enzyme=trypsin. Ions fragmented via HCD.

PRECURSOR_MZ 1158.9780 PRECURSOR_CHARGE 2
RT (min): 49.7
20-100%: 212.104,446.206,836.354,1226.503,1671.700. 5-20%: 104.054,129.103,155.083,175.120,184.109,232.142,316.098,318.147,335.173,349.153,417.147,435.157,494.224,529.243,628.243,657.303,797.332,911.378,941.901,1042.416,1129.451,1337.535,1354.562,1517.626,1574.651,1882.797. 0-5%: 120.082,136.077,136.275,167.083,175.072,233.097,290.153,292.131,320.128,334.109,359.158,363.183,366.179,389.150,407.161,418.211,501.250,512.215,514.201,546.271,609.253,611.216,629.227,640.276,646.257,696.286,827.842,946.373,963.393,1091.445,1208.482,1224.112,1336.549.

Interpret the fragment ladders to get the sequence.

The precursor is at m/z 1158.9780, its charge is 2+, and its neutral mass is 2315.941 Da.

y-ion series, C-terminus onward, starting at 19.018 (water plus a proton):
y1 175.120: +156.102 = R
y2 232.142: +57.022 = G
y3 363.183: +131.041 = M
y4 494.224: +131.041 = M
y5 609.253: +115.029 = D
y6 696.286: +87.033 = S
y7 797.332: +101.046 = T
y8 911.378: +114.046 = N
y9 1042.416: +131.038 = M
y10 1129.451: +87.035 = S
y11 1226.503: +97.052 = P
y12 1354.562: +128.059 = Q
y13 1517.626: +163.064 = Y
y14 1574.651: +57.025 = G
y15 1671.700: +97.049 = P
y17 1882.797: +211.097 = a gap consistent with N + P
The whole peptide (MH+) lies 434.15 above the last y ion, matching residues left unassigned

From the N-terminus, the b series, with one proton (1.007) as its origin:
b 334.109: +333.102 = a gap consistent with M(+15.99) + W
b 435.157: +101.048 = T
b 646.257: +211.100 = a gap consistent with N + P
b 963.393: +317.136 = a gap consistent with M + W
b 1091.445: +128.052 = Q

These steps get as far as [333.102]T[211.100]PGYQPSMNTSDMMGR, leaving the gaps open.

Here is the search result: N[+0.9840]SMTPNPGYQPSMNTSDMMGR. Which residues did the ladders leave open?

- N[+0.9840]SM: calculated 333.099, observed 333.102
- PN: calculated 211.096, observed 211.100
Its calculated mass is 2315.928 Da, and the precursor gives 2315.941.

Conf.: 0.95
Peak identities:
* 1226.50 = y11
* 836.35 = y15^2
* 1671.70 = y15
* 446.21 = internal-PGYQ
* 212.10 = internal-PN
* 494.22 = y4
* 1354.56 = y12
* 435.16 = b4
* 657.30 = internal-PNPGYQ
* 1337.54 = y12-17
* 941.90 = y17^2
* 417.15 = b4-18
* 911.38 = y8
* 1882.80 = y17
* 104.05 = immonium M
* 232.14 = y2
* 318.15 = internal-PGY
* 316.10 = b3-18
* 349.15 = internal-GYQ
* 797.33 = y7
* 1517.63 = y13
* 155.08 = internal-PG
* 1042.42 = y9
* 529.24 = internal-PNPGY
* 1129.45 = y10
* 184.11 = internal-PN-28
* 175.12 = y1
* 628.24 = b6-18
* 1574.65 = y14
* 696.29 = y6
* 136.08 = immonium Y
* 827.84 = y15-17^2
* 407.16 = a4
* 646.26 = b6
* 334.11 = b3
* 366.18 = internal-PNPG
* 963.39 = b9
* 609.25 = y5
* 363.18 = y3
* 292.13 = internal-YQ
* 1208.48 = y11-18
* 1091.45 = b10
* 629.23 = b6-17
* 320.13 = internal-SMT
* 233.10 = internal-MT
* 1336.55 = y12-18
* 946.37 = b9-17
* 514.20 = b5-18
* 175.07 = a2